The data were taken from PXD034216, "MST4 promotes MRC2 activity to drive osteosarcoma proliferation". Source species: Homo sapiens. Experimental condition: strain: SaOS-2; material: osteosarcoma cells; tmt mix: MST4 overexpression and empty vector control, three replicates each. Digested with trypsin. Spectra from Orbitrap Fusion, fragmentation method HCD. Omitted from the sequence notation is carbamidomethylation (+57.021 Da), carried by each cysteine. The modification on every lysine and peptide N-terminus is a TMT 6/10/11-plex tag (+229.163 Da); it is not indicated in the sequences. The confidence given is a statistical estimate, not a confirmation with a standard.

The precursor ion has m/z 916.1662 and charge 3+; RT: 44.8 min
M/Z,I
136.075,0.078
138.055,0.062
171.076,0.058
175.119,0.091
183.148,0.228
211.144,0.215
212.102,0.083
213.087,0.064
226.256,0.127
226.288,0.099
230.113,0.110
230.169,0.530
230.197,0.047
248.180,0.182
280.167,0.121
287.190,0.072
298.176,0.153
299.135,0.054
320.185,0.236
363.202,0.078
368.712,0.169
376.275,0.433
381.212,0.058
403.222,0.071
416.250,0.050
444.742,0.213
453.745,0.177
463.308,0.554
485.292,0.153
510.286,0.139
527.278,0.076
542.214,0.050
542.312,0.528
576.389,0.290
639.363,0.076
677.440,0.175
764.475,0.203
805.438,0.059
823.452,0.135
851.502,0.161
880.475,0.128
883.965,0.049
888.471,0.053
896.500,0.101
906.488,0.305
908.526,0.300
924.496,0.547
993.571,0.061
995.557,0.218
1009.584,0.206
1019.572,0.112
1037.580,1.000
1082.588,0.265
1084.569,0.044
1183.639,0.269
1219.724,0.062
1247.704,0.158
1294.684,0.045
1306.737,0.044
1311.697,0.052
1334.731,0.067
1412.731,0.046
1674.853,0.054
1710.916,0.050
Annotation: int LP-CO 183.148, int LP 211.144, int TQ-H2O 212.102, int TQ 230.113, tag ion 230.169, int PLS-H2O 280.167, b1 287.190, int PLS 298.176, y1 376.275, y2 463.308, b3 485.292, int PLSTQ 527.278, b4 542.312, y3 576.389, b5 639.363, y4 677.440, y5 764.475, b7-H2O 805.438, b7 823.452, y6 851.502, a8 896.500, b8-H2O 906.488, y7 908.526, b8 924.496, y8 995.557, a9 1009.584, b9-H2O 1019.572, b9 1037.580, y9 1082.588, y10 1183.639, a11 1219.724, b11 1247.704, y11 1311.697, y12 1412.731
Best match: GPTGPPSTLPLSTQTSSGSSTLSK
Estimated confidence: 99%
Precursor mass error: -1.2 ppm; Cleavages seen: 20 of 23; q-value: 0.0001; Protein's organism: Homo sapiens